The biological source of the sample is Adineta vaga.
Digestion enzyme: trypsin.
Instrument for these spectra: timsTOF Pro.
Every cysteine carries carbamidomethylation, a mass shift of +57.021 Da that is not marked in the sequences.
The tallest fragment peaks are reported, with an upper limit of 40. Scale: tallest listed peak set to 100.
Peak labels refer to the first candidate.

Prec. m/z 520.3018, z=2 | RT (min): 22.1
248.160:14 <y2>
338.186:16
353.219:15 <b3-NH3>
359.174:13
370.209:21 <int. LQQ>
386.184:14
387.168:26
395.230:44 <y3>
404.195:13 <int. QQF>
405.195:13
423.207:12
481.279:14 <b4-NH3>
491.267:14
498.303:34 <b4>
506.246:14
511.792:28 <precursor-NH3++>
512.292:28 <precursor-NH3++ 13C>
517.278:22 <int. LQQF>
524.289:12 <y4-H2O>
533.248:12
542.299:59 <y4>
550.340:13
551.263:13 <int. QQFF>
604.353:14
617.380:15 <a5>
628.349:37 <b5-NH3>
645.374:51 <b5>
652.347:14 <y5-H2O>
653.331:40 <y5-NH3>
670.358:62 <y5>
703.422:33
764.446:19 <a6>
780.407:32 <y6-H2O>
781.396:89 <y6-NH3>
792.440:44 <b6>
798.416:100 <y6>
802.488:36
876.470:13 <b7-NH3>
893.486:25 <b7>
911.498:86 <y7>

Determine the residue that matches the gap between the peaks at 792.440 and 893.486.
A residue mass of 101.048, that of threonine (T), matches the observed gap of 101.046.

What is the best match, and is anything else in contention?
KLQQFFTK
Match probability: 99%
Apparently also in the isolation window: THVVLCALK (2+, m/z 520.80): 491.267 is y4; 604.353 is y5; 703.422 is y6; 802.488 is y7